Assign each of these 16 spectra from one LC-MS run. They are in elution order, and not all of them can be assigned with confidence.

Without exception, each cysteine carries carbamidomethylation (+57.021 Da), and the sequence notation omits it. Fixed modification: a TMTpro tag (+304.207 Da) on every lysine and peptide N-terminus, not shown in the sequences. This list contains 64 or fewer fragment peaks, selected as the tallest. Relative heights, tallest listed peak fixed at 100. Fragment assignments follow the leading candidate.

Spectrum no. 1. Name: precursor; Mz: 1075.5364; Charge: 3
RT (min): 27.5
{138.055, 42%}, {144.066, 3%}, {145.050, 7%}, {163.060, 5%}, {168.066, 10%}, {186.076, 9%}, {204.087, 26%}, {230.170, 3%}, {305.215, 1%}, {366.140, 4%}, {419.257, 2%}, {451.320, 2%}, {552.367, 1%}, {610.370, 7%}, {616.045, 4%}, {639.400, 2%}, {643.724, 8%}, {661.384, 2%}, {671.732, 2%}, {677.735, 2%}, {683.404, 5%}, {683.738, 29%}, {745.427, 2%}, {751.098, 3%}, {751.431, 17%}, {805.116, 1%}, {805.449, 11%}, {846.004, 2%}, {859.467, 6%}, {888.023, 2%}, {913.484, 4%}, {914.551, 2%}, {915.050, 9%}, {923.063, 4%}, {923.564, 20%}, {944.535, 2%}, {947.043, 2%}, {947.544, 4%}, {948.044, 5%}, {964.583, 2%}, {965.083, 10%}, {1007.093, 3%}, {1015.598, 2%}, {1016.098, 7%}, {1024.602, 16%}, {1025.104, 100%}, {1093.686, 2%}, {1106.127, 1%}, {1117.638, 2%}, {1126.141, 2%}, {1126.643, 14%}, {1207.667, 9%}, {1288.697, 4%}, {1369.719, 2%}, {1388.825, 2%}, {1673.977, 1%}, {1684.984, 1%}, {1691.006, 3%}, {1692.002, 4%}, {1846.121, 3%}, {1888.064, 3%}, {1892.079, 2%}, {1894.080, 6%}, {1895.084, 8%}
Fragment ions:
451.320 y1 +K
552.367 y2 +T
639.400 y3 +S
419.257 b1 +N
661.384 b3 +LE
1093.686 b4 +K
138.055 oxonium HexNAc fragment
144.066 oxonium HexNAc fragment
168.066 oxonium HexNAc-2H2O
186.076 oxonium HexNAc-H2O
204.087 oxonium HexNAc
366.140 oxonium HexHexNAc
616.045 Y0³⁺
683.738 Y1³⁺
751.431 Y2³⁺
805.449 Y3³⁺
859.467 Y4³⁺
913.484 Y5³⁺
923.564 Y0²⁺
1025.104 Y1²⁺
1126.643 Y2²⁺
1207.667 Y3²⁺
1288.697 Y4²⁺
1369.719 Y5²⁺
1846.121 Y0
305.215 cleaved tag
Likeliest peptide: NLEKN(+1378.48)STK, 0.90
Elemental formula: C114[13C]21H229N17[15N]6O64 | Bond coverage: 6 of 7 | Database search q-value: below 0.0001

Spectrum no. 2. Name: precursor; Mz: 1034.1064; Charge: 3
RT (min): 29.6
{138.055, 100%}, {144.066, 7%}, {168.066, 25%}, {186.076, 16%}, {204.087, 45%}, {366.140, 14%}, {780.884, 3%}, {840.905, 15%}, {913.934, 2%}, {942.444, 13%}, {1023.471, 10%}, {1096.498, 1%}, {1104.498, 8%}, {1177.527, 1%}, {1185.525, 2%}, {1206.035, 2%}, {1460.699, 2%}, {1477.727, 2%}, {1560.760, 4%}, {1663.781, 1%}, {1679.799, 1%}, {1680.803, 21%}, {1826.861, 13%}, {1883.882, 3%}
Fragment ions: no ion series assigned
Likeliest peptide: unknown

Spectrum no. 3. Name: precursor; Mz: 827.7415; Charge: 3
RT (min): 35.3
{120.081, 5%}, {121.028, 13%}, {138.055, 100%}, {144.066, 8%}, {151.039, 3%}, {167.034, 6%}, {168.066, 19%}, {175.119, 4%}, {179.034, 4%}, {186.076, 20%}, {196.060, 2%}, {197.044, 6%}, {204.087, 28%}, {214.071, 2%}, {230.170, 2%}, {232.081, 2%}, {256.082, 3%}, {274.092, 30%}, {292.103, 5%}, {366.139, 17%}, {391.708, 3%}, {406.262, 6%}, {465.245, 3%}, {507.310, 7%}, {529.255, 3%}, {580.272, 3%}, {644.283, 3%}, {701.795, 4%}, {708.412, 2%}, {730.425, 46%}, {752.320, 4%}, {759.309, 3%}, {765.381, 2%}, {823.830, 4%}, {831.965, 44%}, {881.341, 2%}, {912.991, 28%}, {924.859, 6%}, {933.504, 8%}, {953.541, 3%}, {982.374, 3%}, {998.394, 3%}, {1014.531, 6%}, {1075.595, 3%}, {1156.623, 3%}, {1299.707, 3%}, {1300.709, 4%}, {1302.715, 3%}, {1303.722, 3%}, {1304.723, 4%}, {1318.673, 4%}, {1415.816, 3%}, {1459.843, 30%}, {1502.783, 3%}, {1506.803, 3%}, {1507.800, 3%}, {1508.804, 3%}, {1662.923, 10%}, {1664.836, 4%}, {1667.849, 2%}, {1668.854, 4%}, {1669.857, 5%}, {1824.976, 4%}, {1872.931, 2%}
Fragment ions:
175.119 y1 +R
953.541 y9
406.262 b1 +T
507.310 b2 +T
1075.595 b8
138.055 oxonium HexNAc fragment
144.066 oxonium HexNAc fragment
168.066 oxonium HexNAc-2H2O
186.076 oxonium HexNAc-H2O
204.087 oxonium HexNAc
274.092 oxonium NeuAc-H2O
292.103 oxonium NeuAc
366.139 oxonium HexHexNAc
730.425 Y0²⁺
831.965 Y1²⁺
1459.843 Y0
1662.923 Y1
Likeliest peptide: TTPPTTATPIR with O-linked sugar of composition HexNAc2Hex2NeuAc1 (+1021.360 Da) (unlocalised), 0.90

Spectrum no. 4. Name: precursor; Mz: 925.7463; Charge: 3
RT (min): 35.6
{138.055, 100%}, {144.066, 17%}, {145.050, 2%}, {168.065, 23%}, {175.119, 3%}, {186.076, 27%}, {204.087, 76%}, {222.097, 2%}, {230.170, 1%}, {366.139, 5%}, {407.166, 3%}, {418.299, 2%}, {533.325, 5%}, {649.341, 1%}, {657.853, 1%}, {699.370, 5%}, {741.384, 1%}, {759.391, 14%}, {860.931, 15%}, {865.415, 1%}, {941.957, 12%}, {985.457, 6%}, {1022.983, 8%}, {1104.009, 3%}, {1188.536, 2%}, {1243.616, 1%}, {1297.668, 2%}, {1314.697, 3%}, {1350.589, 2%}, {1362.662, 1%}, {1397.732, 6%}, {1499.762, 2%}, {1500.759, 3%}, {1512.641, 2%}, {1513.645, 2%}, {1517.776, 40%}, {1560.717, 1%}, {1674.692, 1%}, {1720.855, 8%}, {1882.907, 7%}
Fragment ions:
175.119 y1 +R
418.299 b1 +L
533.325 b2 +D
138.055 oxonium HexNAc fragment
144.066 oxonium HexNAc fragment
168.065 oxonium HexNAc-2H2O
186.076 oxonium HexNAc-H2O
204.087 oxonium HexNAc
366.139 oxonium HexHexNAc
657.853 Y0²⁺
759.391 Y1²⁺
860.931 Y2²⁺
941.957 Y3²⁺
1022.983 Y4²⁺
1104.009 Y5²⁺
1314.697 Y0
1517.776 Y1
1720.855 Y2
1882.907 Y3
Likeliest peptide: LDGSTN(+1460.53)FTR, 0.90
Elemental formula: C106[13C]7H184N18[15N]2O59 | Bond coverage: 3 of 8 | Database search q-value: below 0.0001

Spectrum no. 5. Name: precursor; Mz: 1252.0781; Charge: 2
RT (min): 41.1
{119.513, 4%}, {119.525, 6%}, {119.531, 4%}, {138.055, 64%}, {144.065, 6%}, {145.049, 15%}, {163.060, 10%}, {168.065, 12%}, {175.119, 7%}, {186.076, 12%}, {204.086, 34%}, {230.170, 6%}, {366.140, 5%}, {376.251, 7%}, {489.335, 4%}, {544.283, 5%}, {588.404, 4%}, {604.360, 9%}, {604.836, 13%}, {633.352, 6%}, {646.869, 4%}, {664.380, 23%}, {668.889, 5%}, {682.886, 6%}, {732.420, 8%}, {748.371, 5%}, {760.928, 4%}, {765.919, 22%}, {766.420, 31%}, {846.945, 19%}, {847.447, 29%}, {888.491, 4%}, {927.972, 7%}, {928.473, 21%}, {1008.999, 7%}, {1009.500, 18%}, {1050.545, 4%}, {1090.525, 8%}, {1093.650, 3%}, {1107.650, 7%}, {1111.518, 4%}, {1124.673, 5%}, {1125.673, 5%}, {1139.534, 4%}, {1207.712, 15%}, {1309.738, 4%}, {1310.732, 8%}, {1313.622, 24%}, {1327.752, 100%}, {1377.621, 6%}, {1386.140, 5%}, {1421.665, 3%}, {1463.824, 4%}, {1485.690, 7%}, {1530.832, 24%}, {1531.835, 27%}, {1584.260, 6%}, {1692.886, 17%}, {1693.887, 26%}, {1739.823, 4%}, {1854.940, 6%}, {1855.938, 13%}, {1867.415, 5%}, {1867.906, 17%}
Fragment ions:
175.119 y1 +R
376.251 b1 +A
489.335 b2 +L
588.404 b3 +V
138.055 oxonium HexNAc fragment
144.065 oxonium HexNAc fragment
168.065 oxonium HexNAc-2H2O
186.076 oxonium HexNAc-H2O
204.086 oxonium HexNAc
366.140 oxonium HexHexNAc
664.380 Y1²⁺
765.919 Y2²⁺
846.945 Y3²⁺
927.972 Y4²⁺
1008.999 Y5²⁺
1124.673 Y0
1327.752 Y1
1530.832 Y2
1692.886 Y3
1854.940 Y4
766.420 Y2²⁺+i
847.447 Y3²⁺+i
1125.673 Y0+i
1531.835 Y2+i
1693.887 Y3+i
1855.938 Y4+i
Likeliest peptide: ALVN(+1378.48)FTR, 0.90
Elemental formula: C97[13C]7H172N14[15N]2O53 | Bond coverage: 4 of 6 | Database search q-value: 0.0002

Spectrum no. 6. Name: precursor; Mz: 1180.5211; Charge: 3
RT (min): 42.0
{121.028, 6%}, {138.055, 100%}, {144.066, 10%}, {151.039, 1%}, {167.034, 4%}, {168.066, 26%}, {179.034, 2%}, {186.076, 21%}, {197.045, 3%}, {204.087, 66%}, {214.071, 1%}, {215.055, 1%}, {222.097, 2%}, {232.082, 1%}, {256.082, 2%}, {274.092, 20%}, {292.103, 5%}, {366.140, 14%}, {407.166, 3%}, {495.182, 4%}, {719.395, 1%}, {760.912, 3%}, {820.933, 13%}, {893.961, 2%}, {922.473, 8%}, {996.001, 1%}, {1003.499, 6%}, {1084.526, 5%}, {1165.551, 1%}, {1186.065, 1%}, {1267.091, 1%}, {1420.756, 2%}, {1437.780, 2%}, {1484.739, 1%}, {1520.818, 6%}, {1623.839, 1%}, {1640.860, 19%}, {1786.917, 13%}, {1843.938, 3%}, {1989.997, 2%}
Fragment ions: no ion series assigned
Likeliest peptide: not identified

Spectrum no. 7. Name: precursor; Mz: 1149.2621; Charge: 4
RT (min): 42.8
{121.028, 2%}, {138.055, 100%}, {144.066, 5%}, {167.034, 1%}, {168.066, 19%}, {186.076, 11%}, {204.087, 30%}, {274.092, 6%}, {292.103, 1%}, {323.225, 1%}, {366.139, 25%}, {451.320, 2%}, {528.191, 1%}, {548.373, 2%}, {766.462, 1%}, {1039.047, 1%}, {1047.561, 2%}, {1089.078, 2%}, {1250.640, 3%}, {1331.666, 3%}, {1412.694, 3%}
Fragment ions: no ion series assigned
Likeliest peptide: no confident match

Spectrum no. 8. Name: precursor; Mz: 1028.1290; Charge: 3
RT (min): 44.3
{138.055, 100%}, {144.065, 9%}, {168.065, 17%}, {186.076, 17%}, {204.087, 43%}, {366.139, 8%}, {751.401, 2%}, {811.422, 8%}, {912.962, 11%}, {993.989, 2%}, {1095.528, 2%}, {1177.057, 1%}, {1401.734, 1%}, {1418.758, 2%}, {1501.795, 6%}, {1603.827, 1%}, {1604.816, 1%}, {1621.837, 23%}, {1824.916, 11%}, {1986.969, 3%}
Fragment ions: no ion series assigned
Likeliest peptide: unknown

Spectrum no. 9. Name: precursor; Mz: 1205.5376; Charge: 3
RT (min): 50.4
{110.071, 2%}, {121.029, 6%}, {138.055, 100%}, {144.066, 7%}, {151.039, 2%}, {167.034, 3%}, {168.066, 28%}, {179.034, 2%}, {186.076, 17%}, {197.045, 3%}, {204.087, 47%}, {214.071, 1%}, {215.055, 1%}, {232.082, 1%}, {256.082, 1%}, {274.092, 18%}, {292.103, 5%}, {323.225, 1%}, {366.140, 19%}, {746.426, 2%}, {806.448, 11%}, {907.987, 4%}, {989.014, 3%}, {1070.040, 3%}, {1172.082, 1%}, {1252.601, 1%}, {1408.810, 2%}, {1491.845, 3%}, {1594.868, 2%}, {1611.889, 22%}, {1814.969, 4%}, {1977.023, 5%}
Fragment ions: no ion series assigned
Likeliest peptide: no reliable match

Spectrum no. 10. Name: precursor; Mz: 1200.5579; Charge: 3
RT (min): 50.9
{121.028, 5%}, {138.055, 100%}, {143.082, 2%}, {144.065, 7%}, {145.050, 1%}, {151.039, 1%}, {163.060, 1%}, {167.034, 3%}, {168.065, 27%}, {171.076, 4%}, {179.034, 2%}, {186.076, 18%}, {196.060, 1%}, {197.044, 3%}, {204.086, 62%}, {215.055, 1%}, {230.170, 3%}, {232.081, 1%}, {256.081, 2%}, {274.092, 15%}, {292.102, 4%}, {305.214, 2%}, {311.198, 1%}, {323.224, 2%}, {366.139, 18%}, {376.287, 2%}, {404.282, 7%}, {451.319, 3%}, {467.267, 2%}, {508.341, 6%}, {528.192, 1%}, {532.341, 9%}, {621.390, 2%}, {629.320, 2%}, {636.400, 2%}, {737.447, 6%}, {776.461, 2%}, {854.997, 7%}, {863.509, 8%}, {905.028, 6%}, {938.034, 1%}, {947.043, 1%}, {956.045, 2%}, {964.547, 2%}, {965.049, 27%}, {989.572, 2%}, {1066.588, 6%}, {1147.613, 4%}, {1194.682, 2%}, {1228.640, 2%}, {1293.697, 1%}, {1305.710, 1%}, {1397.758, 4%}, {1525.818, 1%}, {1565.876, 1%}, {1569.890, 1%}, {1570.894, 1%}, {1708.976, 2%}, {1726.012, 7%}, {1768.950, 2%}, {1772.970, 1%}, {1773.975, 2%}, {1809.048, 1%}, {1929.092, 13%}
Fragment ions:
451.319 y1 +K
508.341 y2 +G
636.400 y3 +Q
737.447 y4 +T
1194.682 y8
404.282 b1 +V
532.341 b2 +Q
776.461 b4 +PF
989.572 b6 +NV
467.267 y6-NH3²⁺
1305.710 y9-NH3
376.287 a1
138.055 oxonium HexNAc fragment
144.065 oxonium HexNAc fragment
168.065 oxonium HexNAc-2H2O
186.076 oxonium HexNAc-H2O
204.086 oxonium HexNAc
274.092 oxonium NeuAc-H2O
292.102 oxonium NeuAc
366.139 oxonium HexHexNAc
528.192 oxonium Hex2HexNAc
863.509 Y0²⁺
965.049 Y1²⁺
1066.588 Y2²⁺
1147.613 Y3²⁺
1228.640 Y4²⁺
1726.012 Y0
1929.092 Y1
305.214 cleaved tag
Likeliest peptide: VQPFN(+1872.65)VTQGK at M+1, 0.90
Elemental formula: C137[13C]14H246N20[15N]4O74 | Bond coverage: 7 of 9 | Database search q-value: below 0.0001

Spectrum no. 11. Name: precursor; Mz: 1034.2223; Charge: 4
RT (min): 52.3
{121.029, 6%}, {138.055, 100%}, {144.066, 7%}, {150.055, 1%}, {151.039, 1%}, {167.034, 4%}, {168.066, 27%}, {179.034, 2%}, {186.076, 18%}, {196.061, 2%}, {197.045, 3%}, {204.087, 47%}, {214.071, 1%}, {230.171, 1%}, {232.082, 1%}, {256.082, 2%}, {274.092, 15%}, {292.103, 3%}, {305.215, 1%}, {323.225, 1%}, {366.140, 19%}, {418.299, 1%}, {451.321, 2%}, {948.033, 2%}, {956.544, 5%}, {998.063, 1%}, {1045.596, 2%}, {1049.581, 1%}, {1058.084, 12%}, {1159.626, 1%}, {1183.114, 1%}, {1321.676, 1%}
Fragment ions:
451.321 y1 +K
418.299 b1 +L
138.055 oxonium HexNAc fragment
144.066 oxonium HexNAc fragment
168.066 oxonium HexNAc-2H2O
186.076 oxonium HexNAc-H2O
204.087 oxonium HexNAc
274.092 oxonium NeuAc-H2O
292.103 oxonium NeuAc
366.140 oxonium HexHexNAc
956.544 Y0²⁺
1058.084 Y1²⁺
1159.626 Y2²⁺
1321.676 Y4²⁺
305.215 cleaved tag
Likeliest peptide: LTQGICLEQNK, glycosylated (about 2222 Da of glycan, composition uncertain), 0.90

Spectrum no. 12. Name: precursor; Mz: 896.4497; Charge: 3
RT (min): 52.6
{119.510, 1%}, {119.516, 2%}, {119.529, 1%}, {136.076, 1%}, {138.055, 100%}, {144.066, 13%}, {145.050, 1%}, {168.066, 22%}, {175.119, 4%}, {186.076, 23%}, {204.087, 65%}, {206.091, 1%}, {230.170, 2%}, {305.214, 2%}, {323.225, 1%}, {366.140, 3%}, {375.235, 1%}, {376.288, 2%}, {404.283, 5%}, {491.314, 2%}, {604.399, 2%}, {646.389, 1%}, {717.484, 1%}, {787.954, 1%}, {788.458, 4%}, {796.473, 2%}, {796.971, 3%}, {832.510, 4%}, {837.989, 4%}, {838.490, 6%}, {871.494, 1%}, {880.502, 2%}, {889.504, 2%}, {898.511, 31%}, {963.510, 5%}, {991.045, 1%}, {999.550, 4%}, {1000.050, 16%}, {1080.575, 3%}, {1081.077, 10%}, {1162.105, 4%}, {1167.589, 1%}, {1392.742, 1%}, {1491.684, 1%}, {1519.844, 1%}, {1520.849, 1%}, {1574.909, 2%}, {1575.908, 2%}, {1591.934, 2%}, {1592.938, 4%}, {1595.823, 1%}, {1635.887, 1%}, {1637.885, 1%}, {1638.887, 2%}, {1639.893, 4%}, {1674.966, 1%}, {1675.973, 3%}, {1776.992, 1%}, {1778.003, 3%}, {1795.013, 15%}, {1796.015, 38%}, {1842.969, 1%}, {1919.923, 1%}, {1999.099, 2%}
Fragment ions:
175.119 y1 +R
375.235 y3 +TV
646.389 y6 +GTL
404.283 b1 +V
491.314 b2 +S
604.399 b3 +L
717.484 b4 +L
832.510 b5 +D
376.288 a1
138.055 oxonium HexNAc fragment
144.066 oxonium HexNAc fragment
168.066 oxonium HexNAc-2H2O
186.076 oxonium HexNAc-H2O
204.087 oxonium HexNAc
366.140 oxonium HexHexNAc
796.473 Y0²⁺
999.550 Y2²⁺
1080.575 Y3²⁺
1591.934 Y0
1795.013 Y1
305.214 cleaved tag
Likeliest peptide: VSLLDN(+1095.40)GTLTVR, 0.90
Elemental formula: C105[13C]7H192N20[15N]2O52 | Bond coverage: 8 of 11 | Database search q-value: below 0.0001

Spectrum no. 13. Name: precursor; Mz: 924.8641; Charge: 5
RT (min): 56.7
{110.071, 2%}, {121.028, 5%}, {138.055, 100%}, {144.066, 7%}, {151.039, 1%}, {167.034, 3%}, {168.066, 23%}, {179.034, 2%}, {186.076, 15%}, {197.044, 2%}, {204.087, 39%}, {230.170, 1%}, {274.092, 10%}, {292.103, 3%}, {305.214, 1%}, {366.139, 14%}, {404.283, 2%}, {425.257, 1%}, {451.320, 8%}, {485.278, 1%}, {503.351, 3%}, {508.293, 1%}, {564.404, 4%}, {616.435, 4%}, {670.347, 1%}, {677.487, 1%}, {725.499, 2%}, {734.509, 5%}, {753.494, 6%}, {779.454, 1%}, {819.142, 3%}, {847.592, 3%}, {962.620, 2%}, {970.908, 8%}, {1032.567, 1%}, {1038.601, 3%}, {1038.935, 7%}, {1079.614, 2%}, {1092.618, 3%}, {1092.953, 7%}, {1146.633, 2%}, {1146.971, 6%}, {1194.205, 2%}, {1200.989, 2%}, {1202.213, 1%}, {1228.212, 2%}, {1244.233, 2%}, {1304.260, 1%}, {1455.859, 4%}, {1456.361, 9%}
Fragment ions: no ion series assigned
Likeliest peptide: unassigned

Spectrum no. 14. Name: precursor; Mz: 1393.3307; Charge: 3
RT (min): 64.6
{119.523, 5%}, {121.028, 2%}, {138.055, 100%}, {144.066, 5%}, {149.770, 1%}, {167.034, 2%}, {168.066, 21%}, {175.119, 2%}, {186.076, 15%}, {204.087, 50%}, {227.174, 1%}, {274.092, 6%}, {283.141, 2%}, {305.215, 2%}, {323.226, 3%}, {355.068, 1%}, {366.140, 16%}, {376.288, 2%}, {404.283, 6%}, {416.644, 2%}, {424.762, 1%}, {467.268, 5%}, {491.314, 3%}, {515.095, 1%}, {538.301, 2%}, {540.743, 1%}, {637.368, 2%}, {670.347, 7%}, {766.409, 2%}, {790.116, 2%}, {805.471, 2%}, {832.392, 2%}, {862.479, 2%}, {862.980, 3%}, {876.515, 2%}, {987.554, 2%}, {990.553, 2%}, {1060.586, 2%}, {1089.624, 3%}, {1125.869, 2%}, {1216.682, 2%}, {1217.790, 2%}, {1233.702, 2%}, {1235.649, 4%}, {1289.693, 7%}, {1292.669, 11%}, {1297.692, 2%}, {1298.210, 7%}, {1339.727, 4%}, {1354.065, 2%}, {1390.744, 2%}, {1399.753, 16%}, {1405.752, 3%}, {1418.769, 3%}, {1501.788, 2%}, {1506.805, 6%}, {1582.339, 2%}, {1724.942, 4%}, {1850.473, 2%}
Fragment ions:
175.119 y1 +R
538.301 y4 +TVY
637.368 y5 +V
766.409 y6 +E
1235.649 y10
1292.669 y11 +G
1405.752 y12 +L
1506.805 y13 +T
404.283 b1 +V
491.314 b2 +S
805.471 b5 +VNT
876.515 b6 +A
990.553 b7 +N
1089.624 b8 +V
376.288 a1
138.055 oxonium HexNAc fragment
144.066 oxonium HexNAc fragment
168.066 oxonium HexNAc-2H2O
186.076 oxonium HexNAc-H2O
204.087 oxonium HexNAc
366.140 oxonium HexHexNAc
1298.210 Y0²⁺
1399.753 Y1²⁺
283.141 internal-GPQ
305.215 cleaved tag
Likeliest peptide: VSVNTAN(+1581.56)VTLGPQLMEVTVYR at M+1, 0.90
Elemental formula: C168[13C]7H291N31[15N]2O80S | Bond coverage: 13 of 20 | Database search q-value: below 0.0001

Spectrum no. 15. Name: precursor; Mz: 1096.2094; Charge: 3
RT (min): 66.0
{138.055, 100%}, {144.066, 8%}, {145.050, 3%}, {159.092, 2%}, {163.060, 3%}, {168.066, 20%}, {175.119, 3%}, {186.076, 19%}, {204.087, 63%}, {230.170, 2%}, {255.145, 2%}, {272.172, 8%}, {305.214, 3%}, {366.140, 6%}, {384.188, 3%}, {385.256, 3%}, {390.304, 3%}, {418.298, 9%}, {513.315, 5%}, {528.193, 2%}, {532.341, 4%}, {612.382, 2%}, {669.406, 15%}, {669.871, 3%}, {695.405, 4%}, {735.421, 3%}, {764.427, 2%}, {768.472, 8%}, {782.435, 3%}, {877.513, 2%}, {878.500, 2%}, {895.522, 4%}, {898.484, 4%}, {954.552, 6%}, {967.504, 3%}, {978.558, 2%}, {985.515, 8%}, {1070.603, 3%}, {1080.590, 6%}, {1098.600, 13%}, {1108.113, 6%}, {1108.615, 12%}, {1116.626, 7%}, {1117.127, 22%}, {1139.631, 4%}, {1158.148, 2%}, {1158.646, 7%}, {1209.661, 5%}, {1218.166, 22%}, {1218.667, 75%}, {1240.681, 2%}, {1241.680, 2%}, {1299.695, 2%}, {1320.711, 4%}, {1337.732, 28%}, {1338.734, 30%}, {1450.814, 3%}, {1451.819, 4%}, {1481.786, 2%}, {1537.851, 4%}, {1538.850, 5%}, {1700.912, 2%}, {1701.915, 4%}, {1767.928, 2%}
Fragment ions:
175.119 y1 +R
272.172 y2 +P
385.256 y3 +L
513.315 y4 +Q
612.382 y5 +V
669.406 y6 +G
768.472 y7 +V
954.552 y8 +W
1139.631 y10 +GQ
1240.681 y11 +T
1337.732 y12 +P
1450.814 y13 +L
1537.851 y14 +S
1700.912 y15 +Y
418.298 b1 +L
532.341 b2 +N
695.405 b3 +Y
782.435 b4 +S
895.522 b5 +L
255.145 y2-NH3
1320.711 y12-NH3
764.427 b4-H2O
877.513 b5-H2O
878.500 b5-NH3
1701.915 b13-H2O
390.304 a1
138.055 oxonium HexNAc fragment
144.066 oxonium HexNAc fragment
168.066 oxonium HexNAc-2H2O
186.076 oxonium HexNAc-H2O
204.087 oxonium HexNAc
366.140 oxonium HexHexNAc
528.193 oxonium Hex2HexNAc
1116.626 Y0²⁺
1218.166 Y1²⁺
384.188 internal-PTGQ
159.092 imm(W)
305.214 cleaved tag
1241.680 y11+i
1338.734 y12+i
1451.819 y13+i
1538.850 y14+i
Likeliest peptide: LN(+1054.37)YSLPTGQWVGVQLPR, 0.90
Elemental formula: C137[13C]7H229N27[15N]2O57 | Bond coverage: 15 of 16 | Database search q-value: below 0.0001

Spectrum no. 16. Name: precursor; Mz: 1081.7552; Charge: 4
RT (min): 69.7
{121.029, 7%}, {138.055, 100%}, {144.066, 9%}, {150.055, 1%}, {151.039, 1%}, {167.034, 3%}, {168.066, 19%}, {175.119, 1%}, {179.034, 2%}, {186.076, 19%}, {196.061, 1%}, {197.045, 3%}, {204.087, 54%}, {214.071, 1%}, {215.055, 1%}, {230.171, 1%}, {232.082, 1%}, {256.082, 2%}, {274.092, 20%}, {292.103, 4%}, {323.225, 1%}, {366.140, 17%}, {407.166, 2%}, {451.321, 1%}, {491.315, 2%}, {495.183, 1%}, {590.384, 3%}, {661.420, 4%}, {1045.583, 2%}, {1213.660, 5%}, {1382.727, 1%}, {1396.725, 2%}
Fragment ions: no ion series assigned
Likeliest peptide: no peptide assigned

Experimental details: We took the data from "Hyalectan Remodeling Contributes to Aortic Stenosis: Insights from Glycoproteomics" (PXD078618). The sample was taken from Homo sapiens. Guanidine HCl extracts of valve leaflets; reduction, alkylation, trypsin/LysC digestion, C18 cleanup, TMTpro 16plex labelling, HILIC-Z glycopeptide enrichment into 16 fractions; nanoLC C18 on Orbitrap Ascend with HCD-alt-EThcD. Experimental condition: material: aortic valve leaflet; extract: guanidine HCl extract, glycopeptide enriched (HILIC-Z); multiplexed groups: control valve, noncalcified and calcified regions of diseased valve, pooled reference. Digestion was done with trypsin. Spectra from Orbitrap Ascend, fragmentation method HCD.